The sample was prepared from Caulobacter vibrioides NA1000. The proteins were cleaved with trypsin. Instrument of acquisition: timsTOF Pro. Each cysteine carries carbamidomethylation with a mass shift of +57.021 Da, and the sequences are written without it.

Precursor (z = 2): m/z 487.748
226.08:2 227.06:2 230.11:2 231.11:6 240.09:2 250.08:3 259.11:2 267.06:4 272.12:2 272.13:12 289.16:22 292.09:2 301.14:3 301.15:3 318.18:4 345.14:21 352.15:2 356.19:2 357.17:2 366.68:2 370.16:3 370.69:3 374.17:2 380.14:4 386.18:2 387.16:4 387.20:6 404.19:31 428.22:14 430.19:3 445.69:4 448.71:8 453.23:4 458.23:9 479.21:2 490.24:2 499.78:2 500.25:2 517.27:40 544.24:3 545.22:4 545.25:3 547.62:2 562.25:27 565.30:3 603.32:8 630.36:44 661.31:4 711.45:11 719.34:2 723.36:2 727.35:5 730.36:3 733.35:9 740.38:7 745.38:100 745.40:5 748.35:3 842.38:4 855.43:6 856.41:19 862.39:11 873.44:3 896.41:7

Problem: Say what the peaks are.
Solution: 289.16 is y2, 404.19 is y3, 517.27 is y4, 630.36 is y5, 745.38 is y6, 873.44 is y7, 230.11 is b2, 345.14 is b3, 458.23 is b4, 272.13 is y2-NH3, 386.18 is y3-H2O, 387.16 is y3-NH3, 500.25 is y4-NH3, 855.43 is y7-H2O, 856.41 is y7-NH3, 428.22 is y7-H2O++

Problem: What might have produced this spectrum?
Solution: TQDLIDNR 99%

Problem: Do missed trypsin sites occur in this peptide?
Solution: No, none.

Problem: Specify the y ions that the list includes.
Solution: y2, y3, y4, y5, y6 and y7.